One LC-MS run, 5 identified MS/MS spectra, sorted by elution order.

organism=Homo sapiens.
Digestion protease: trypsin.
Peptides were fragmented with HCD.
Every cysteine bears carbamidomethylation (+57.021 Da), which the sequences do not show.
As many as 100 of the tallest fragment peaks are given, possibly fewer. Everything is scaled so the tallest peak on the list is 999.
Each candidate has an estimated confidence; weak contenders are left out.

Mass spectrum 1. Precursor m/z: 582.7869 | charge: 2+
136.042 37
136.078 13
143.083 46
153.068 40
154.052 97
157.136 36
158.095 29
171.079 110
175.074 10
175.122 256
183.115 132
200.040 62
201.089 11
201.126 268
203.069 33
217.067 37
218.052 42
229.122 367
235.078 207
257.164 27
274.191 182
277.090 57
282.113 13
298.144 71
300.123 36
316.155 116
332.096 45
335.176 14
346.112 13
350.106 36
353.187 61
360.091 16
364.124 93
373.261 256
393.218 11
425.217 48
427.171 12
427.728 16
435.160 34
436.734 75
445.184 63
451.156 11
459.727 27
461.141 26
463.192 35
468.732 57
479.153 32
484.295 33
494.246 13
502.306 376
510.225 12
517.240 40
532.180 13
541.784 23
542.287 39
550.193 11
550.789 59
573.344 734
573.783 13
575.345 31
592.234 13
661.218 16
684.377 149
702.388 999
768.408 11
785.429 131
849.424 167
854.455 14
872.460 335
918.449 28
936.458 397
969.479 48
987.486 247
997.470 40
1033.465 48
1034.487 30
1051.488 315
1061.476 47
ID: LDSM[Oxidation]EAEVVR [near certain]
Intensity explained: 84% | Order not shown by the fragments: none
Fragment ions:
158.095,y1-NH3
175.074,int(DS-CO)
175.122,y1
201.089,int(EA)
201.126,a2
203.069,int(DS)
217.067,int(SM[Oxidation]-H2O)
229.122,b2
235.078,int(SM[Oxidation])
257.164,y2-NH3
274.191,y2
277.090,int(M[Oxidation]E)
298.144,b3-H2O
316.155,b3
332.096,int(DSM[Oxidation]-H2O)
346.112,int(SM[Oxidation]E-H2O)
350.106,int(DSM[Oxidation])
364.124,int(SM[Oxidation]E)
373.261,y3
393.218,y7-CH4SO²⁺
425.217,y7²⁺
435.160,int(SM[Oxidation]EA)
436.734,y8-CH4SO²⁺
445.184,b4-H2O
459.727,y8-H2O²⁺
463.192,b4
468.732,y8²⁺
479.153,int(DSM[Oxidation]E)
484.295,y4-H2O
502.306,y4
517.240,y9-H2O²⁺
550.789,parent-CH4SO²⁺
573.344,y5
573.783,parent-H2O²⁺
592.234,b5
684.377,y6-H2O
702.388,y6
785.429,y7-CH4SO
849.424,y7
872.460,y8-CH4SO
918.449,y8-H2O
936.458,y8
987.486,y9-CH4SO
1051.488,y9

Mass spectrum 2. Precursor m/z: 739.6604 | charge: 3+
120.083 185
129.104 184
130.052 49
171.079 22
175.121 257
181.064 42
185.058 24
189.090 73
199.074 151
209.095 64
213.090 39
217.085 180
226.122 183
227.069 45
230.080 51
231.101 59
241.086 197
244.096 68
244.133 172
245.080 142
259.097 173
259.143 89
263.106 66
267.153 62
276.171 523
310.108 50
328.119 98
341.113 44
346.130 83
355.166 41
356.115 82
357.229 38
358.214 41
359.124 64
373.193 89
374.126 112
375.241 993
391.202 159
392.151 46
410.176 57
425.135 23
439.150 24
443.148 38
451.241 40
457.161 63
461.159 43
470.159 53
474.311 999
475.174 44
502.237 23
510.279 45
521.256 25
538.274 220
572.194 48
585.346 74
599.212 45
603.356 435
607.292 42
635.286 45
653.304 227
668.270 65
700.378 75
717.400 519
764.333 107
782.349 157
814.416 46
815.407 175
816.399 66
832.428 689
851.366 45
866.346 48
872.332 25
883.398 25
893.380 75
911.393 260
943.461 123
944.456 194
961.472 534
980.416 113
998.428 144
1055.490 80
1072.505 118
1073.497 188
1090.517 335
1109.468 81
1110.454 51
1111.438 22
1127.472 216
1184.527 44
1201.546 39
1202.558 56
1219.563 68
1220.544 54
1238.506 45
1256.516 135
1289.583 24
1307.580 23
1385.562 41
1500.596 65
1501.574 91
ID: DKFFDEESEEEDNEVVTR [near certain]
Intensity explained: 86% | Order not shown by the fragments: D1-K2
Fragment ions:
120.083,imm(F)
175.121,y1
189.090,int(ES-CO)
199.074,int(ES-H2O)
217.085,int(ES)
226.122,b2-H2O
227.069,int(DE-H2O)
230.080,int(DN)
231.101,int(EE-CO)
241.086,int(EE-H2O)
244.096,int(NE)
244.133,b2
245.080,int(DE)
259.097,int(EE)
259.143,y2-NH3
263.106,int(FD)
276.171,y2
328.119,int(EES-H2O)
341.113,int(EDN-H2O)
346.130,int(EES)
356.115,int(DEE-H2O)
357.229,y3-H2O
358.214,y3-NH3
359.124,int(EDN)
373.193,b3-H2O
374.126,int(DEE)
375.241,y3
391.202,b3
392.151,int(FDE)
410.176,int(FFD)
461.159,int(DEES)
474.311,y4
475.174,int(EESE)
510.279,a4
538.274,b4
585.346,y5-H2O
603.356,y5
635.286,b5-H2O
653.304,b5
700.378,y6-NH3
717.400,y6
764.333,b6-H2O
782.349,b6
814.416,y7-H2O
815.407,y7-NH3
832.428,y7
883.398,a7
893.380,b7-H2O
911.393,b7
943.461,y8-H2O
961.472,y8
980.416,b8-H2O
998.428,b8
1072.505,y9-H2O
1073.497,y9-NH3
1090.517,y9
1109.468,b9-H2O
1127.472,b9
1201.546,y10-H2O
1202.558,y10-H2O+i
1219.563,y10
1238.506,b10-H2O
1256.516,b10
1385.562,b11
1500.596,b12

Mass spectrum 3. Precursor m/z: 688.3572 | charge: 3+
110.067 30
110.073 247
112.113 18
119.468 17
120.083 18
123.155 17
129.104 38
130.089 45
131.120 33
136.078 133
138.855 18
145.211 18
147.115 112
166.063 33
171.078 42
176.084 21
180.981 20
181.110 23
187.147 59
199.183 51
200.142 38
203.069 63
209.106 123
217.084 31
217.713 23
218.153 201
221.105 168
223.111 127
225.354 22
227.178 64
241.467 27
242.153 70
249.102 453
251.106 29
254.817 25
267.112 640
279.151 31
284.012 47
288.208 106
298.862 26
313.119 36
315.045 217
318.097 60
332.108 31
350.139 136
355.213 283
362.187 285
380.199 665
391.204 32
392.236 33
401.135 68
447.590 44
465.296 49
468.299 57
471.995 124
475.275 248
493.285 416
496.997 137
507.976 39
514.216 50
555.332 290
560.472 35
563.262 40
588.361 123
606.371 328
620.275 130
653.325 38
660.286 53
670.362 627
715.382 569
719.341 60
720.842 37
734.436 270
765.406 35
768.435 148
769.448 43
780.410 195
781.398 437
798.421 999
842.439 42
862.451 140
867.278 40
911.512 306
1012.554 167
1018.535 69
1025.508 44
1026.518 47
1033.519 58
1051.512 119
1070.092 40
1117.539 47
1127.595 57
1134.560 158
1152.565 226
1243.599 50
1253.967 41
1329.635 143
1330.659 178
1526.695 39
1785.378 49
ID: EHLLLQSDDTIQDSLHAK [near certain]
Intensity explained: 69% | Order not shown by the fragments: E1-H2, S7-D8
Fragment ions:
110.073,imm(H)
129.104,y1-H2O
130.089,y1-NH3
147.115,y1
181.110,int(HA-CO)
199.183,int(LL-CO)
200.142,y2-H2O
203.069,int(SD)
209.106,int(HA)
217.084,int(DT)
218.153,y2
227.178,int(LL)
242.153,int(LQ)
249.102,b2-H2O
267.112,b2
318.097,int(SDD)
355.213,y3
362.187,b3-H2O
380.199,b3
391.204,y7-NH3²⁺
468.299,y4
475.275,b4-H2O
493.285,b4
555.332,y5
588.361,b5-H2O
606.371,b5
653.325,y6-NH3
670.362,y6
720.842,y13-NH3²⁺
734.436,b6
780.410,y7-H2O
781.398,y7-NH3
798.421,y7
842.439,y15²⁺
911.512,y8
1012.554,y9
1033.519,b9-H2O
1051.512,b9
1127.595,y10
1134.560,b10-H2O
1152.565,b10
1329.635,y12

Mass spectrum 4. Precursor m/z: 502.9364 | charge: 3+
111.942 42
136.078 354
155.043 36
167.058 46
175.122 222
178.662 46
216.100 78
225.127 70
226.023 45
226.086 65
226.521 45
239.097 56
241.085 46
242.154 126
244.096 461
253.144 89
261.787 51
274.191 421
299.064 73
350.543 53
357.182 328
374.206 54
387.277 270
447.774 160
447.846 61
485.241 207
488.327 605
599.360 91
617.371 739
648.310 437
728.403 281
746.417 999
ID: N[Deamidated]QLQYLEETLVR [very likely]; else NQ[Deamidated]LQYLEETLVR [long shot]
Intensity explained: 85% | Order not shown by the fragments: N1-Q2
Fragment ions (first sequence):
136.078,imm(Y)
175.122,y1
216.100,a2
226.086,b2-H2O
242.154,int(QL)
244.096,b2
274.191,y2
357.182,b3
387.277,y3
485.241,b4
488.327,y4
599.360,y5-H2O
617.371,y5
648.310,b5
728.403,y6-H2O
746.417,y6

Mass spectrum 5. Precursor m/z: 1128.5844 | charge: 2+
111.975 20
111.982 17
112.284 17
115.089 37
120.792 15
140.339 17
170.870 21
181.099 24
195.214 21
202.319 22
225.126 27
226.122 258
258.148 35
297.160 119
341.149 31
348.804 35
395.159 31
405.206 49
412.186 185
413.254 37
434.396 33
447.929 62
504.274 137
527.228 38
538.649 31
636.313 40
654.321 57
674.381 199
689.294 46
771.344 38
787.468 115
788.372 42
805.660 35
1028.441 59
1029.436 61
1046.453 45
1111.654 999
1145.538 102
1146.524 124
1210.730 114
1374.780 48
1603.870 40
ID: ELDPQADNYVPNLLGLVEEK [very likely]
Intensity explained: 76% | Order not shown by the fragments: E1-A6, D7-Y9, P11-L13, G15-L16, E18-K20
Fragment ions:
225.126,b2-H2O
226.122,int(PQ)
258.148,y2-H2O
297.160,int(PQA)
341.149,int(DPQ)
405.206,y3
412.186,int(DPQA)
504.274,y4
636.313,b6-H2O
654.321,b6
674.381,y6
787.468,y7
1028.441,b9-H2O
1029.436,b9-NH3
1046.453,b9
1111.654,y10
1145.538,b10
1210.730,y11